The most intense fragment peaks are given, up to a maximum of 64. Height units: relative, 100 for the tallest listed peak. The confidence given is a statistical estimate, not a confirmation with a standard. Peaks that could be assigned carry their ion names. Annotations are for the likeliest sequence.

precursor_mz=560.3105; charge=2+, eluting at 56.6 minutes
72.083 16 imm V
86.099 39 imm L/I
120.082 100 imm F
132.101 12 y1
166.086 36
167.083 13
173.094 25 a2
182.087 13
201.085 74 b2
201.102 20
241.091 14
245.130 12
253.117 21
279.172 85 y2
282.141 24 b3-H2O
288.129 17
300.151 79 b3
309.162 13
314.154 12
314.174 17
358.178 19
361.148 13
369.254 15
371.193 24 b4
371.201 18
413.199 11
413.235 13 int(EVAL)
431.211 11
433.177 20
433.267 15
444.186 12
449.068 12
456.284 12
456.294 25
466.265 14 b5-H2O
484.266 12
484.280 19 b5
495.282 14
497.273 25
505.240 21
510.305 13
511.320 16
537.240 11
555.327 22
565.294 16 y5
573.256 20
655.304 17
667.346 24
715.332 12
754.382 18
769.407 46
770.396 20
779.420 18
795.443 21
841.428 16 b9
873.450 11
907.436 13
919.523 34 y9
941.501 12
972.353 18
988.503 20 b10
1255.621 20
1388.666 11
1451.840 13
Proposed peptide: AEVALATGQFL (prob. 99%)
Elemental formula: C51H82N12O16; Calculated monoisotopic mass: 1118.5972 Da; Mass error: +8.3 ppm; Bond coverage: 7 of 10; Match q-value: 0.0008; From protein: Transcription factor Dp-2 (TFDP2, Q14188); Residues: 395-405; Organism: Homo sapiens; Residues the ladder does not order: A1-E2, T7-Q9

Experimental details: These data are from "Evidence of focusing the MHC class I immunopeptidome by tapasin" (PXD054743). Sample source (organism): Homo sapiens. The sample: strain: LCL 721.220; material: B-lymphoblast cell line; genotype: HLA-B*44:05 with tapasin; extract: MHC class I immunoaffinity purified peptides, acid eluted; fraction: 4. A protease was not used on the sample before the peptides were measured. Mass spectrometer: TripleTOF 5600.